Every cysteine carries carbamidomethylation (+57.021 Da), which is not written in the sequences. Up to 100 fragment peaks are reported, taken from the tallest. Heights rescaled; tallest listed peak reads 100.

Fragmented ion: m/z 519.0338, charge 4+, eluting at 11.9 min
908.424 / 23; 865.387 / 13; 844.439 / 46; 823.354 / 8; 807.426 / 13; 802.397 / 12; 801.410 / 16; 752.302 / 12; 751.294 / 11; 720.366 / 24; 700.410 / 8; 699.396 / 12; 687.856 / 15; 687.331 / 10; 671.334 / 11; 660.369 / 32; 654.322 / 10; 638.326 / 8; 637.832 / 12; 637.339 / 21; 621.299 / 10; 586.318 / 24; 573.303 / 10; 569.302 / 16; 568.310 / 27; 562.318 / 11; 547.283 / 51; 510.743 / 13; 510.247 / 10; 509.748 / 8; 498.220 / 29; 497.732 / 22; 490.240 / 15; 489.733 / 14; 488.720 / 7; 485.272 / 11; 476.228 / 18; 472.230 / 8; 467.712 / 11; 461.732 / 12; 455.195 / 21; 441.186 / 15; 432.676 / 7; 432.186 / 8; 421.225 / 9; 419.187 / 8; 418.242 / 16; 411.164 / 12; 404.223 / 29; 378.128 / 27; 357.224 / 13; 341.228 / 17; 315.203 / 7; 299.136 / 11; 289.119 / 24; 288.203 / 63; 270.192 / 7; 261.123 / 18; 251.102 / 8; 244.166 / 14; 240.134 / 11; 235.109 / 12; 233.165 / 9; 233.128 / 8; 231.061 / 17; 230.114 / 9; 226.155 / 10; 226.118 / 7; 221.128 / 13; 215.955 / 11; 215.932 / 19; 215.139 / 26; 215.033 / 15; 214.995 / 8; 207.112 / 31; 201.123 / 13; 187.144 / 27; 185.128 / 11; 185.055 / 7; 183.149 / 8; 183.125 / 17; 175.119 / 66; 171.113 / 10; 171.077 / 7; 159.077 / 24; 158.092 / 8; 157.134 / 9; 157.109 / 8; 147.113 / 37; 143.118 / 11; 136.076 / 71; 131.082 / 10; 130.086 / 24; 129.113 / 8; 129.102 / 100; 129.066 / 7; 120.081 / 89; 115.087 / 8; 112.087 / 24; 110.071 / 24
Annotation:
  147.113 y1
  844.439 y7
  573.303 y10²⁺
  637.339 y12²⁺
  687.856 y13²⁺
  485.272 b4
  586.318 b5
  699.396 b6
  129.102 y1-H2O
  130.086 y1-NH3
  240.134 b2-NH3
  120.081 b2-H2O²⁺
  568.310 b5-H2O
Match: KQDITITGASTLPKDEVEK
Chance of being right: 90%
Mods: none
Formula: C89H153N23O33
Calculated mass: 2072.1001 Da
Error: +2.9 ppm
Explained intensity: 24%
Cleavages seen: 7 of 18
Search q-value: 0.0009
Observed mass: 2072.106 Da

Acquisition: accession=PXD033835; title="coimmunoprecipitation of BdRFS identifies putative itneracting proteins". The material is from Brachypodium distachyon. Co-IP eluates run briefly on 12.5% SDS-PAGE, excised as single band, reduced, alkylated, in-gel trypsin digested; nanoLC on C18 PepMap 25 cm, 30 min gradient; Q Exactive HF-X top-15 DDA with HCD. Experimental condition: material: leaf; health: healthy; extract: co-immunoprecipitation eluate, in-gel trypsin digest. Proteolysis was carried out with trypsin. Fragmentation mode: HCD.